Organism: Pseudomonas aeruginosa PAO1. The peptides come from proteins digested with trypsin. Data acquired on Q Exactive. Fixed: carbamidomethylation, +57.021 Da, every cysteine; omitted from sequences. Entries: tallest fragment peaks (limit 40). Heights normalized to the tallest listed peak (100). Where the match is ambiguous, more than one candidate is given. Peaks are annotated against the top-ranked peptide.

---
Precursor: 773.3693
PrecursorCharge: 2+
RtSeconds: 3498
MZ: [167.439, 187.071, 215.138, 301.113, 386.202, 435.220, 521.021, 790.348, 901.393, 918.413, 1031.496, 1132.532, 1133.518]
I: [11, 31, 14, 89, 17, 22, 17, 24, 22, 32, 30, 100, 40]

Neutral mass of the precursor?
First m/z − 1.00728, then × 2: 1544.724 Da.

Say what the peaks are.
435.22 y5; 790.35 y8 +MSH; 918.41 y9 +Q; 1031.50 y10 +I; 1132.53 y11 +T; 187.07 b2 +GE; 301.11 b3 +N; 901.39 y9-NH3; 215.14 internal IT

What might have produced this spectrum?
GENITIQMSHGGSSK
Estimated confidence: 0.99
Other candidates: nothing close

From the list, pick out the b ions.
b2 and b3.